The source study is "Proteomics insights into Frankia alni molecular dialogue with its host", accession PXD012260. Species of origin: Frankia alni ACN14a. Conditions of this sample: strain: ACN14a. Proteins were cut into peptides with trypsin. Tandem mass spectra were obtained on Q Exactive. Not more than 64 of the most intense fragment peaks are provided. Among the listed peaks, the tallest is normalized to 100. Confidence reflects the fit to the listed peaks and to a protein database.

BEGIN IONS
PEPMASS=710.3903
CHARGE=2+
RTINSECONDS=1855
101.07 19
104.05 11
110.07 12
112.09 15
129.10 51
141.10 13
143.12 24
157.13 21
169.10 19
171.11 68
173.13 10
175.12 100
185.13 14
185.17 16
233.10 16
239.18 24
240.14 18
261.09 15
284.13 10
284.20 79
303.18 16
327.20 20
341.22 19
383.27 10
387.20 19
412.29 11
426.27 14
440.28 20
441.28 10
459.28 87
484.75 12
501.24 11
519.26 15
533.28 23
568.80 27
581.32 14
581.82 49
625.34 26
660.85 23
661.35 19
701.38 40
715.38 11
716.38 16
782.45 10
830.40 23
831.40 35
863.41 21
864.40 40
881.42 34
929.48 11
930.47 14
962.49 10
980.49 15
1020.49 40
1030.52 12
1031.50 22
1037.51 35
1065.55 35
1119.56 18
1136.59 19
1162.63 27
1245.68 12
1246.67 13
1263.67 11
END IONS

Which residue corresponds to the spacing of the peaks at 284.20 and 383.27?
The spacing comes out at 99.07. That corresponds to valine (V), residue mass 99.07.

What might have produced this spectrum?
VAIVGVGYSDAGRR
Conf.: 0.99

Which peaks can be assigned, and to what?
112.09 [R-NH3 immonium]; 143.12 [a2]; 157.13 [internal AI-CO]; 171.11 [b2]; 175.12 [y1]; 185.13 [internal AI]; 284.20 [b3]; 341.22 [internal AIVG]; 383.27 [b4]; 412.29 [a5]; 440.28 [b5]; 459.28 [y4]; 519.26 [y10++]; 568.80 [y11++]; 625.34 [y12++]; 660.85 [y13++]; 661.35 [y6]; 701.38 [precursor-H2O++]; 863.41 [y8-H2O]; 864.40 [y8-NH3]; 881.42 [y8]; 962.49 [y9-H2O]; 980.49 [y9]; 1020.49 [y10-NH3]; 1037.51 [y10]; 1119.56 [y11-NH3]; 1136.59 [y11]; 1245.68 [b13]; 1246.67 [b13 13C]
Likely interfering peptide: MEQTVDTLNPDR, charge 2, m/z 709.83; its peaks: 261.09 [b2]; 387.20 [y3]; 501.24 [y4]; 715.38 [y6]; 830.40 [y7]; 929.48 [y8]; 1030.52 [y9]